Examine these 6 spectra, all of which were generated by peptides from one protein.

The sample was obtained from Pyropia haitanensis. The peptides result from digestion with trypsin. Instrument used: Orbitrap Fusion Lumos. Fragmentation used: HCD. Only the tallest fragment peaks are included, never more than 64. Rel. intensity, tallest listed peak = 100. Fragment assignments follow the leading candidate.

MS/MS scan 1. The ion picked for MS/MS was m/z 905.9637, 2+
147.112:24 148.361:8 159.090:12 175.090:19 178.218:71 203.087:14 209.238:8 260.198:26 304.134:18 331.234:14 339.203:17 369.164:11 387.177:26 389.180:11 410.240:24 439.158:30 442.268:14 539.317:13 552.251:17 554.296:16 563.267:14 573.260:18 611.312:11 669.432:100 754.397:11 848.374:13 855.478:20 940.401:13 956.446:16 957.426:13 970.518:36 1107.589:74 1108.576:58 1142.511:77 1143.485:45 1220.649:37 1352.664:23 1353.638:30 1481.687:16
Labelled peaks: 147.112 is y1 | 159.090 is imm W | 175.090 is a2 | 203.087 is b2 | 260.198 is y2 | 304.134 is b3 | 331.234 is y3 | 339.203 is internal PLQ | 387.177 is b4-H2O | 410.240 is internal PLQA | 439.158 is internal HDAD | 442.268 is y4-NH3 | 554.296 is y10++ | 573.260 is b5-H2O | 669.432 is y6 | 754.397 is y13++ | 855.478 is y8 | 956.446 is b8 | 970.518 is y9 | 1107.589 is y10 | 1142.511 is b10 | 1220.649 is y11
ID: AMTTWLHDADPLQALK (prob. 99%)

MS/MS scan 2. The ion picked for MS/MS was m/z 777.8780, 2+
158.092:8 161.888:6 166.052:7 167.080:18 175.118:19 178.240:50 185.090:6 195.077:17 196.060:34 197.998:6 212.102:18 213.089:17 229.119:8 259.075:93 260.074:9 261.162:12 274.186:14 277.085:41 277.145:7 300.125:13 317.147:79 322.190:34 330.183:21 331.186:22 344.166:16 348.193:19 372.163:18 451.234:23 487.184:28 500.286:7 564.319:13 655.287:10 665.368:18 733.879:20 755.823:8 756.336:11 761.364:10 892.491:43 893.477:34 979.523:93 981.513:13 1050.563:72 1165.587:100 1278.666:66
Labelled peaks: 158.092 is y1-NH3 | 175.118 is y1 | 213.089 is b2-CH4SO | 229.119 is internal ID | 259.075 is b2-H2O | 277.085 is b2 | 322.190 is y2 | 372.163 is b3-H2O | 451.234 is y3 | 487.184 is b4-H2O | 564.319 is y4 | 665.368 is y5 | 892.491 is y7 | 979.523 is y8 | 1050.563 is y9 | 1165.587 is y10 | 1278.666 is y11
ID: EM(+15.99)IDASLNTIEFR (prob. 99%)

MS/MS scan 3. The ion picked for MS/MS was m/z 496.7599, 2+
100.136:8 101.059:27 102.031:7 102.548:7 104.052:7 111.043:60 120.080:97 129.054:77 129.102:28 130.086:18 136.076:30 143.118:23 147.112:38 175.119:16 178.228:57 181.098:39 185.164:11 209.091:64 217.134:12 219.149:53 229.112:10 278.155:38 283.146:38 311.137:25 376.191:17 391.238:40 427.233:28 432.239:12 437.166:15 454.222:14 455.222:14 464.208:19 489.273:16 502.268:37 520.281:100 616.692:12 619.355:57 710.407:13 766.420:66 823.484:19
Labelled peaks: 104.052 is imm M | 120.080 is imm F | 129.102 is y1-H2O | 130.086 is y1-NH3 | 147.112 is y1 | 209.091 is b2-H2O | 278.155 is y2 | 376.191 is internal FVE | 391.238 is y3 | 432.239 is y7++ | 489.273 is internal FVEL | 502.268 is y4-H2O | 520.281 is y4 | 619.355 is y5 | 766.420 is y6
ID: EPFVELMK (prob. 99%)

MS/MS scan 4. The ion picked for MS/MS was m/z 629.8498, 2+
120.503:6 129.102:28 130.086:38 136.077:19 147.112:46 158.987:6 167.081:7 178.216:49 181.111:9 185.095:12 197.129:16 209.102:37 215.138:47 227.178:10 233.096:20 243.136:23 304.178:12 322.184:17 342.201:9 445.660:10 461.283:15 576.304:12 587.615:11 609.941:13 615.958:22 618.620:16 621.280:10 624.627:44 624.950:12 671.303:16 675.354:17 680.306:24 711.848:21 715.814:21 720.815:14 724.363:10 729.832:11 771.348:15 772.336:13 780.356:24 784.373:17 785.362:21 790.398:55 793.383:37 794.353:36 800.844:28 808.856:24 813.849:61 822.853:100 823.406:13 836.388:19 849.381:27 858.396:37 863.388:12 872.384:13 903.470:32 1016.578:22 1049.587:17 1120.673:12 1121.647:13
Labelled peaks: 129.102 is y1-H2O | 130.086 is y1-NH3 | 147.112 is y1 | 215.138 is a2 | 243.136 is b2 | 461.283 is y4 | 576.304 is y5 | 675.354 is y6 | 790.398 is y7 | 903.470 is y8 | 1016.578 is y9
ID: EILIDVDVTNK (prob. 99%)

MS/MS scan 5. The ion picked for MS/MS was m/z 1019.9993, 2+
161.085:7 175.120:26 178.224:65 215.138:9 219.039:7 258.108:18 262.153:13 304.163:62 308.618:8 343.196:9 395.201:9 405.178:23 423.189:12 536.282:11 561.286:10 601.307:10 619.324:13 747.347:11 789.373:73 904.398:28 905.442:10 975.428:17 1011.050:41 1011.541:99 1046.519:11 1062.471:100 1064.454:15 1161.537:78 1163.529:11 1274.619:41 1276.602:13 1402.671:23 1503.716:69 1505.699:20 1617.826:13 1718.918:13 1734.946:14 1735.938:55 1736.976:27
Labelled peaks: 175.120 is y1 | 215.138 is internal IT | 258.108 is b3-H2O | 262.153 is y2 | 343.196 is internal ITQ | 405.178 is b4-H2O | 423.189 is b4 | 536.282 is b5 | 561.286 is y5 | 789.373 is y8 | 904.398 is y9 | 975.428 is y10 | 1062.471 is y11 | 1161.537 is y12 | 1274.619 is y13 | 1402.671 is y14 | 1503.716 is y15
ID: SSTFITQLVSADGNGPAMSR (prob. 99%)

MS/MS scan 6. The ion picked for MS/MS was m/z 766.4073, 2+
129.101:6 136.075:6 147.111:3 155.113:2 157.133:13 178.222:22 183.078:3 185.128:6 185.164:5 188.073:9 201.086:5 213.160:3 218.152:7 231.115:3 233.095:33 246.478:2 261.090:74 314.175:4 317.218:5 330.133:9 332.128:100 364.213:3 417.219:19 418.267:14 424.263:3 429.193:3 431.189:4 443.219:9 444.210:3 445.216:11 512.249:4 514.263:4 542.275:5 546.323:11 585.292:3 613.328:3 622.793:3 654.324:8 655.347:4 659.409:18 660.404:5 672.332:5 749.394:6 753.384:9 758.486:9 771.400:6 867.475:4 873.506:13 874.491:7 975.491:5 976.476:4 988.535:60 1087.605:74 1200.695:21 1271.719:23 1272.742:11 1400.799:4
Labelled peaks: 129.101 is y1-H2O | 147.111 is y1 | 157.133 is internal AI-CO | 183.078 is internal EA-H2O | 185.128 is internal AI | 185.164 is internal IV-CO | 201.086 is internal EA | 213.160 is internal IV | 218.152 is y2 | 233.095 is a2 | 261.090 is b2 | 314.175 is internal EAI | 317.218 is y3 | 330.133 is internal VDD | 332.128 is b3 | 417.219 is a4 | 418.267 is y4 | 445.216 is b4 | 546.323 is y5 | 659.409 is y6 | 758.486 is y7 | 873.506 is y8 | 988.535 is y9 | 1087.605 is y10 | 1200.695 is y11 | 1271.719 is y12
ID: MEAIVDDVLQTVAK (prob. 99%)

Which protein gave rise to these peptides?
Uncharacterized protein (I4F81_005478, A0ACC3BZK3, Pyropia yezoensis).

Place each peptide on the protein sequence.
EPFVELMK (119-126), MEAIVDDVLQTVAK (397-410), EMIDASLNTIEFR (416-428), AMTTWLHDADPLQALK (447-462), SSTFITQLVSADGNGPAMSR (648-667), EILIDVDVTNK (688-698).

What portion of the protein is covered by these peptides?
8% of the protein: 82 of 1024 residues.